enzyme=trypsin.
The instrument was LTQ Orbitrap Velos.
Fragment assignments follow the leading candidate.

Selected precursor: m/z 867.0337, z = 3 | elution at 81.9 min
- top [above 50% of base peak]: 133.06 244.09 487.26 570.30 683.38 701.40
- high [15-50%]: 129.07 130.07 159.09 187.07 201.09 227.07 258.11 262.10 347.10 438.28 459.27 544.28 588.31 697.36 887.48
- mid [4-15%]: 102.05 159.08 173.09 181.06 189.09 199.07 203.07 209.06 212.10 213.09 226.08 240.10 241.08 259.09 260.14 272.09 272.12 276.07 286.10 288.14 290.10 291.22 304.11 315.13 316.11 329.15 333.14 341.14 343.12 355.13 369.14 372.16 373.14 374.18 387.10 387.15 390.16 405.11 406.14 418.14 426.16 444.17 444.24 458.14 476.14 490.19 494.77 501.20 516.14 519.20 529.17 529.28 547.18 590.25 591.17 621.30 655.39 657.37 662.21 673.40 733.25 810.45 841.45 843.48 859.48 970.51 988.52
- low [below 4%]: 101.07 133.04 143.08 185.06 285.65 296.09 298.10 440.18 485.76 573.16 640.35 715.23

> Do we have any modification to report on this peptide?
Reportable modification: yes; an iTRAQ 4-plex tag on the N-terminus and carbamidomethylation on C15.

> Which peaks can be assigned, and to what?
* 101.07 = internal-AG-CO
* 102.05 = imm. E
* 129.07 = internal-AG
* 133.04 = imm. C(cam)
* 133.06 = y1
* 143.08 = internal-AA
* 159.08 = internal-SA
* 159.09 = imm. W
* 173.09 = internal-AE-CO
* 185.06 = internal-SD-H2O
* 187.07 = internal-GE
* 189.09 = internal-TS
* 201.09 = internal-AE
* 203.07 = internal-SD
* 240.10 = internal-AGE-H2O
* 241.08 = internal-EE-H2O
* 244.09 = y2-H2O
* 258.11 = internal-AGE
* 259.09 = internal-EE
* 260.14 = b1
* 262.10 = y2
* 272.09 = internal-SDS-H2O
* 272.12 = internal-AAE
* 276.07 = internal-C(+57.02)D
* 286.10 = internal-TSD-H2O
* 288.14 = internal-WT
* 290.10 = internal-SDS
* 304.11 = internal-TSD
* 315.13 = y3-H2O
* 316.11 = y3-NH3
* 329.15 = internal-AAEG
* 333.14 = y3
* 347.10 = internal-C(+57.02)DA
* 372.16 = y4-H2O
* 373.14 = y4-NH3
* 374.18 = b2
* 387.10 = internal-EC(+57.02)D-H2O
* 387.15 = internal-AGEE
* 390.16 = y4
* 405.11 = internal-EC(+57.02)D
* 418.14 = internal-C(+57.02)DAA
* 459.27 = a3
* 476.14 = internal-GEEC(+57.02)
* 487.26 = b3
* 490.19 = internal-WTSD
* 501.20 = y5-H2O
* 519.20 = y5
* 570.30 = b4-H2O
* 588.31 = b4
* 590.25 = y6
* 673.40 = a5
* 683.38 = b5-H2O
* 701.40 = b5
* 859.48 = a6
* 887.48 = b6
* 970.51 = b7-H2O
* 988.52 = b7

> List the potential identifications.
1) (+144.10)-DNLTLWTSDSAGEEC(+57.02)DAAEGAEN (0.99)

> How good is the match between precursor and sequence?
Referenced to the computed m/z of 867.0335, the error is +0.3 ppm.